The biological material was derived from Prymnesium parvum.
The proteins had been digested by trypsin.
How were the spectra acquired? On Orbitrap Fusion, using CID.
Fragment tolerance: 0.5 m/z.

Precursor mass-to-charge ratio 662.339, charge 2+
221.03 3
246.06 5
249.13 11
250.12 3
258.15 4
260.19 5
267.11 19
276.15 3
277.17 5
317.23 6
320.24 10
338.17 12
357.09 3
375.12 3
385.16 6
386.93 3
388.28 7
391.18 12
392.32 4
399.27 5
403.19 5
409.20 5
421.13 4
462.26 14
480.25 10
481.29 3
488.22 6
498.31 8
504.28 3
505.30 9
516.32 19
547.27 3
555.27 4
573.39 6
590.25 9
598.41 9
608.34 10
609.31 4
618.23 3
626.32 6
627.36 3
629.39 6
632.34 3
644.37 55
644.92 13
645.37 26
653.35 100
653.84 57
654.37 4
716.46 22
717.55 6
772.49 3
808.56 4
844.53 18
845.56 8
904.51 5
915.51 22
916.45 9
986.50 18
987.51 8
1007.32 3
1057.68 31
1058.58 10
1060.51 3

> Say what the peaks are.
y2 = 246.06; b2-H2O = 249.13; b2 = 267.11; y3 = 317.23; b3-H2O = 320.24; b3 = 338.17; y4 = 388.28; b4-H2O = 391.18; b4-H2O M+1 = 392.32; b4 = 409.20; b5-H2O = 462.26; b5 = 480.25; b5 M+1 = 481.29; y5-H2O = 498.31; y5 = 516.32; b6-H2O = 590.25; b6 = 608.34; b6 M+1 = 609.31; y6 = 629.39; parent-H2O^2+ = 653.35; y7 = 716.46; y7 M+1 = 717.55; b8 = 808.56; y8 = 844.53; y8 M+1 = 845.56; y9 = 915.51; y9 M+1 = 916.45; y10 = 986.50; y10 M+1 = 987.51; y11 = 1057.68; y11 M+1 = 1058.58; b11-H2O = 1060.51

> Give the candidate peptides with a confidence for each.
EHAAAQSLQAAAR [secure, 99%]

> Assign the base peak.
The peak at m/z 653.35 is assigned to parent-H2O^2+, which represents the whole peptide after loss of water.

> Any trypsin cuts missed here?
No, none.

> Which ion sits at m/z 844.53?
The ion y8 accounts for m/z 844.53: the last 8 residues (QSLQAAAR), charge 1+.